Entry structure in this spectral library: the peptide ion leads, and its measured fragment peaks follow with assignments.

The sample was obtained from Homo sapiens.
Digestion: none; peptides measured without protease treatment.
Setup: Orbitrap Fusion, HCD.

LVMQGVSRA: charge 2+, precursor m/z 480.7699
[
84.044 = 62 Imm-Q-NH3
84.081 = 160
86.096 = 585 Imm-L/I
87.055 = 33
101.071 = 138 Imm-Q
104.053 = 93 Imm-M
118.086 = 67
128.107 = 66
129.102 = 434
149.074 = 24
155.118 = 29
157.134 = 144
173.128 = 999
173.482 = 32
175.108 = 22
183.113 = 26
185.129 = 88
185.165 = 262 a2
187.144 = 35
200.140 = 53
201.124 = 452
205.118 = 31
212.103 = 25
213.160 = 191 b2
260.107 = 55
303.203 = 58
314.208 = 24
315.210 = 28
333.188 = 45 y3
344.200 = 23 b3
374.692 = 164 y7²⁺
380.235 = 59
412.292 = 46
413.295 = 55
418.242 = 31
432.257 = 25 y4
436.245 = 49 b8²⁺
471.265 = 27 y5-H2O
471.767 = 182 prec-H2O²⁺
489.278 = 246 y5
574.339 = 48
600.312 = 46 y6-NH3
617.337 = 200 y6
628.349 = 26 b6
631.342 = 27
642.373 = 31
644.371 = 47
645.375 = 100
646.377 = 126
677.340 = 32
688.381 = 25
741.438 = 41
742.437 = 64
748.377 = 425 y7
757.456 = 69
758.458 = 287
759.461 = 683
760.383 = 53
774.409 = 46
775.413 = 143
777.406 = 43
842.490 = 35
843.484 = 43
847.445 = 36 y8
]
Conf.: 99%

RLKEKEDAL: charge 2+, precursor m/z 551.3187
[
84.081 = 295 Imm-K-NH3
86.096 = 190 Imm-L/I
98.060 = 49
102.055 = 71 Imm-E
112.087 = 58 Imm-R-NH3
115.086 = 36
129.102 = 349
132.102 = 145 y1
157.108 = 65
159.077 = 93 internal DA-CO
167.056 = 66
173.484 = 193
187.072 = 84 internal DA
195.114 = 54
203.140 = 64 y2
205.098 = 74
210.161 = 38
223.107 = 35
225.172 = 161
227.067 = 61 internal ED-H2O
239.095 = 100
240.135 = 76
242.199 = 43 a2
245.078 = 52 internal ED
253.166 = 60 b2-NH3
270.193 = 74 b2
287.220 = 67
296.104 = 39
299.062 = 53
328.217 = 125 b5²⁺
370.123 = 49
381.261 = 56 b3-NH3
383.733 = 287 b6-H2O²⁺
392.738 = 124 b6²⁺
398.289 = 101 b3
405.748 = 41
441.247 = 72 b7-H2O²⁺
450.252 = 447 b7²⁺
471.773 = 201
476.767 = 84 b8-H2O²⁺
477.260 = 72 b8-NH3²⁺
485.770 = 999 b8²⁺
488.316 = 38
492.290 = 41
494.776 = 175
499.336 = 137 a4
502.314 = 167
509.319 = 53 b4-H2O
510.305 = 58 b4-NH3
511.317 = 69
527.331 = 193 b4
528.316 = 111
542.312 = 213 prec-H2O²⁺
544.358 = 203
553.347 = 44
575.307 = 44 y5
590.533 = 43
638.401 = 48 b5-NH3
655.426 = 242 b5
756.475 = 65 a6
784.468 = 235 b6
899.494 = 129 b7
965.122 = 35
970.538 = 38 b8
]
Conf.: 99%

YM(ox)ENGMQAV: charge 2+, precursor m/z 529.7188
[
84.044 = 540 Imm-E-H2O
84.081 = 86
86.096 = 833
99.092 = 81
101.071 = 503 Imm-Q
104.053 = 517 Imm-M
118.086 = 764 y1
129.066 = 98
129.102 = 158
132.102 = 88
136.076 = 283 Imm-Y
143.118 = 197
155.082 = 60
173.483 = 68
189.124 = 854 y2
199.181 = 179
200.103 = 65 internal QA
219.134 = 61
226.119 = 59
227.176 = 99
230.081 = 344
247.108 = 64 b2-CH4SO
277.085 = 86 internal M(ox)E
299.172 = 121 y3-H2O
300.156 = 65 y3-NH3
311.106 = 156 b2
317.182 = 154 y3
349.122 = 69
367.271 = 77
371.631 = 130
380.144 = 67
409.293 = 255
427.148 = 70
435.660 = 666
440.149 = 99 b3
462.666 = 88
469.325 = 280
471.179 = 999
476.145 = 74
520.713 = 111 prec-H2O²⁺
547.215 = 79 b5-CH4SO
554.192 = 79 b4
594.188 = 88 b5-NH3
611.214 = 633 b5
641.300 = 107
649.229 = 87
661.230 = 92
666.256 = 115
678.256 = 95 b6-CH4SO
724.243 = 76 b6-H2O
725.228 = 180 b6-NH3
742.254 = 469 b6
754.384 = 127
759.279 = 73
806.312 = 64 b7-CH4SO
833.400 = 375
841.416 = 82
852.300 = 69 b7-H2O
853.286 = 211 b7-NH3
870.311 = 751 b7
924.323 = 121 b8-NH3
928.462 = 84
941.349 = 451 b8
946.482 = 135
]
Conf.: 99%